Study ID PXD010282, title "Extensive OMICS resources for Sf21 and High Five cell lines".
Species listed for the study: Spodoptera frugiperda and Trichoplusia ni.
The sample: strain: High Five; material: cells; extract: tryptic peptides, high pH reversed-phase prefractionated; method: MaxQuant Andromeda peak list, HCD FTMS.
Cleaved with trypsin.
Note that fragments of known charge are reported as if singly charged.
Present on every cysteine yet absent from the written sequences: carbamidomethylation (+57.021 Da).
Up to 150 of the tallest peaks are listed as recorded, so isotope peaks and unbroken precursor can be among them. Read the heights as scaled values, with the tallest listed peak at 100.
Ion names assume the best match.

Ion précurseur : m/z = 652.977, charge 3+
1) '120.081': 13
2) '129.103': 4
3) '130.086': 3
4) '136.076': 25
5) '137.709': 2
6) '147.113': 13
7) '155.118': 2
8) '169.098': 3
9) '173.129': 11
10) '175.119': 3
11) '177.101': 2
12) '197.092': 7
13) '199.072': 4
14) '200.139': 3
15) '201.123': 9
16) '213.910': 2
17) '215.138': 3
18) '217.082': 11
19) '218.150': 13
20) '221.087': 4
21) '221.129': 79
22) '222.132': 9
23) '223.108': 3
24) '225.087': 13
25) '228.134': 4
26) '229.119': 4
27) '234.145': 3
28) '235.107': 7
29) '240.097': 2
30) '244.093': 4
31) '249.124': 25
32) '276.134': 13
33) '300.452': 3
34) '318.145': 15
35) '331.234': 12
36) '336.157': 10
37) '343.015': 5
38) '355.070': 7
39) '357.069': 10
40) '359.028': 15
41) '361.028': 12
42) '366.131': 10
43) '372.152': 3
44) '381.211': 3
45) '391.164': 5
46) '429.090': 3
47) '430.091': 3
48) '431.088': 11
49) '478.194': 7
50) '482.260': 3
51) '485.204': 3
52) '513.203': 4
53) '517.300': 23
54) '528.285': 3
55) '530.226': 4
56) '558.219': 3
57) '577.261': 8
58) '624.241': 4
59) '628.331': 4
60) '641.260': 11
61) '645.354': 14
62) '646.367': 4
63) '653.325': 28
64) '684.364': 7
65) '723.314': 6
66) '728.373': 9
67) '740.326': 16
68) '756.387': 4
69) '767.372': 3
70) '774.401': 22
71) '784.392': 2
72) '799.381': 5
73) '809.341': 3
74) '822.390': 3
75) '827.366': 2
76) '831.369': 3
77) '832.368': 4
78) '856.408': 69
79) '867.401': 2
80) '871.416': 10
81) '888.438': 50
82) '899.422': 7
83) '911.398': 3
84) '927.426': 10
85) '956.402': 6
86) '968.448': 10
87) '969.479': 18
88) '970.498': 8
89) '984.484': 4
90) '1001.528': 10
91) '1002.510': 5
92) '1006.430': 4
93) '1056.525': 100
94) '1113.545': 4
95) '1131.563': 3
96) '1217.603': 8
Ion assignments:
147.11,y1
218.15,y2
331.23,y3
517.30,y5
645.35,y6
774.40,y7
888.44,y8
1001.53,y9
1217.60,y11
366.13,b3
513.20,b4
641.26,b5
740.33,b6
827.37,b7
956.40,b8
129.10,y1-H2O
130.09,y1-NH3
200.14,y2-H2O
201.12,y2-NH3
628.33,y6-NH3
756.39,y7-H2O
871.42,y8-NH3
1113.55,y10-NH3
809.34,b7-H2O
223.11,a2
485.20,a4
372.15,internal-NEQ
391.16,internal-DFQ
478.19,internal-SDFQ
120.08,imm F
136.08,imm Y
Ranking:
- YSDFQVSEINEQGEIAK | 0.99
Modified residues: none; Elemental formula: C85H129N21O32; Calculated monoisotopic mass: 1955.9113 Da; Matched intensity: 33%; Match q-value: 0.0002; Observed mass: 1955.909 Da; Order not shown by the fragments: Y1-D3, G13-E14